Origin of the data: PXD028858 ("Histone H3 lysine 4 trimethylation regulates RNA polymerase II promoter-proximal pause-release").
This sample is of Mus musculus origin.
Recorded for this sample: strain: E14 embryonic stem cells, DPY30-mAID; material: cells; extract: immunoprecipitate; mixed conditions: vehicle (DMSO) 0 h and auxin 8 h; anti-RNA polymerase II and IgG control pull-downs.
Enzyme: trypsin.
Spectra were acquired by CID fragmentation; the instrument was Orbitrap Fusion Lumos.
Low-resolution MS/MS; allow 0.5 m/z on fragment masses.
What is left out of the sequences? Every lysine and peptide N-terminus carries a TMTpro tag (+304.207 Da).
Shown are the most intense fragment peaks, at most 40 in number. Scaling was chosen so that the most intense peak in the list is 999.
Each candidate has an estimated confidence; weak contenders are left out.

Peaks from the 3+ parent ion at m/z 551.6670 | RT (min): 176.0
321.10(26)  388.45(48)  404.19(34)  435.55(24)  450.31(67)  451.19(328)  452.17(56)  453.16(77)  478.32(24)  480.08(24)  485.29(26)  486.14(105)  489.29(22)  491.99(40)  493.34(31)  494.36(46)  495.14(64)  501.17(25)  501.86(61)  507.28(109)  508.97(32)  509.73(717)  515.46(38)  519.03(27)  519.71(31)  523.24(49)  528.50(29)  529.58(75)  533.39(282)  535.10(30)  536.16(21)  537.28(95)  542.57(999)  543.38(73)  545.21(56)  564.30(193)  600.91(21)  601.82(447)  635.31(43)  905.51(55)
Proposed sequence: AERDELAIK [0.95]
PTMs: only the fixed ones; Intensity explained: 43%; Bond coverage: 4 of 8; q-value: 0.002
Annotated peaks: {"y1 +K": 451.19, "y2 +I": 564.30, "y3 +A": 635.31, "b5": 905.51, "b5++": 453.16, "b6++ +L": 509.73, "b7++ +A": 545.21, "b8++ +I": 601.82, "y1 isotope": 452.17}